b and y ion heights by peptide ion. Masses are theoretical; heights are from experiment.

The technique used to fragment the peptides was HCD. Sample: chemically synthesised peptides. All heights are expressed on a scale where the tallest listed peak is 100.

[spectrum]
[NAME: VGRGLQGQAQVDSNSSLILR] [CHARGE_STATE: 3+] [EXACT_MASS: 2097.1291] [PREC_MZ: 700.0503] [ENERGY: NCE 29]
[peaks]
175.12 [9] = y1
288.20 [11] = y2
306.18 [2] = b6++
313.20 [3] = b3
334.70 [3] = b7++
370.22 [2] = b4
398.72 [23] = b8++
401.29 [9] = y3
434.24 [27] = b9++
483.30 [10] = b5
498.27 [38] = b10++
514.37 [8] = y4
547.81 [10] = b11++
552.31 [2] = y10++
601.40 [17] = y5
605.32 [7] = b12++
611.36 [32] = b6
616.34 [1] = y11++
648.84 [2] = b13++
651.85 [1] = y12++
668.38 [12] = b7
688.44 [23] = y6
705.86 [1] = b14++
749.37 [2] = b15++
796.44 [36] = b8
802.48 [20] = y7
867.48 [36] = b9
889.51 [42] = y8
995.54 [27] = b10
1000.04 [2] = y19++
1004.54 [100] = y9
1094.61 [5] = b11
1103.61 [50] = y10
1209.63 [4] = b12
1231.66 [12] = y11
1296.67 [1] = b13
1302.70 [7] = y12

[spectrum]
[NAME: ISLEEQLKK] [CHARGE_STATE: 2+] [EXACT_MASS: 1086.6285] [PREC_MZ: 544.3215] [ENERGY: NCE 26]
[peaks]
147.11 [20] = y1
201.12 [38] = b2
275.21 [10] = y2
314.21 [1] = b3
387.72 [2] = y6++
388.29 [4] = y3
443.25 [6] = b4
444.26 [60] = y7++
471.27 [1] = b8++
487.78 [100] = y8++
516.35 [6] = y4
572.29 [2] = b5
645.39 [23] = y5
700.35 [8] = b6
774.44 [43] = y6
813.44 [6] = b7
887.52 [61] = y7
941.53 [3] = b8
974.55 [64] = y8

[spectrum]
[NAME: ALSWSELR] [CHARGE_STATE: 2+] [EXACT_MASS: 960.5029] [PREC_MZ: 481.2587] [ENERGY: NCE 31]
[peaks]
175.12 [6] = y1
185.13 [21] = b2
272.16 [4] = b3
288.20 [13] = y2
345.68 [1] = y5++
389.20 [1] = y6++
417.25 [4] = y3
504.28 [43] = y4
690.36 [25] = y5
777.39 [100] = y6
890.47 [2] = y7

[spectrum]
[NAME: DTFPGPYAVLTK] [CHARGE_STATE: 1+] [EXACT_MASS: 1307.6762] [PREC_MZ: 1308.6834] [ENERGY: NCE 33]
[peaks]
147.11 [2] = y1
248.16 [9] = y2
361.24 [11] = y3
460.31 [25] = y4
461.20 [2] = b4
518.22 [6] = b5
531.35 [24] = y5
778.34 [5] = b7
791.47 [23] = y7
848.49 [7] = y8
849.38 [19] = b8
945.54 [100] = y9
948.45 [16] = b9
1061.53 [6] = b10
1092.61 [10] = y10
1193.66 [6] = y11

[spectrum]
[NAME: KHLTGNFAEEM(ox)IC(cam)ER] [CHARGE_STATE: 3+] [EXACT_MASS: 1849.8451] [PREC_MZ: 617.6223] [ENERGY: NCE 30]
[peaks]
175.12 [22] = y1
266.16 [10] = b2
289.14 [4] = y4++
304.16 [19] = y2
326.18 [3] = b6++
362.66 [10] = y5++
379.25 [16] = b3
399.72 [28] = b7++
435.24 [24] = b8++
464.19 [100] = y3
480.29 [9] = b4
499.76 [20] = b9++
564.28 [24] = b10++
577.28 [85] = y4
637.80 [23] = b11++
651.36 [35] = b6
724.31 [57] = y5
798.43 [38] = b7
853.35 [68] = y6
869.46 [40] = b8
982.40 [76] = y7
998.51 [24] = b9
1053.43 [24] = y8
1127.55 [11] = b10